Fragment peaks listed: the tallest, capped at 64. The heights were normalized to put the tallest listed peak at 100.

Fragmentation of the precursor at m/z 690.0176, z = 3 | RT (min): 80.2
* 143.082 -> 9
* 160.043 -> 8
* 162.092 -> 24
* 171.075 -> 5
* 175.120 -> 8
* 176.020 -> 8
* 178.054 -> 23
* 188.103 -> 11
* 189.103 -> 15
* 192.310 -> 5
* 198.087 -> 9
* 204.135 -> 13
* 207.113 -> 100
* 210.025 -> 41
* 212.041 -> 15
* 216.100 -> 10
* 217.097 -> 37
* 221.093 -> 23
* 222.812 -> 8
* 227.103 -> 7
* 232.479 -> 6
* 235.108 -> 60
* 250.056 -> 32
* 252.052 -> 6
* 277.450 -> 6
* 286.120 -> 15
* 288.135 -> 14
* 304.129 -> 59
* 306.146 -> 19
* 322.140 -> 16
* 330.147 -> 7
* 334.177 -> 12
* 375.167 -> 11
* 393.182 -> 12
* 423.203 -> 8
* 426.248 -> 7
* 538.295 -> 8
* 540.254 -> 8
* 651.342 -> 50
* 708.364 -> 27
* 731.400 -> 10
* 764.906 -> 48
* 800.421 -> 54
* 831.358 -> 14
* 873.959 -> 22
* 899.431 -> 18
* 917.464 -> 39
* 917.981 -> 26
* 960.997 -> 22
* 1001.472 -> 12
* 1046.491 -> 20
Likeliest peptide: FSSFALNPETSRAPHGPPR (confidence 99%)
Modifications: none
Chemical formula: C92H138N28O27
Mass error: +1.1 ppm
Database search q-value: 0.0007
Protein: 39S ribosomal protein L28, mitochondrial (LtaPh_3027400, A0A640KN30)
Residues: 10-28
Order not shown by the fragments: P8-E9, T10-R12, A13-H15, G16-P18
Peak identities:
175.12 y1
207.11 a2
217.10 b2-18
227.10 internal-PE
235.11 b2
288.14 internal-SFA-18
304.13 b3-18
306.15 internal-SFA
322.14 b3
393.18 internal-SSFA
426.25 y4
538.30 y10^2
540.25 b5
651.34 y12^2
708.36 y13^2
731.40 y7
764.91 y14^2
800.42 y15^2
873.96 y16^2
917.46 y17^2
961.00 y18^2

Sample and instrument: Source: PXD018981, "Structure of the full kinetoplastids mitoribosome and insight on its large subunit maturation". Species in the dataset: Leishmania tarentolae and Trypanosoma cruzi cruzi. Protease for the digest: trypsin. Note that the instrument was Q Exactive.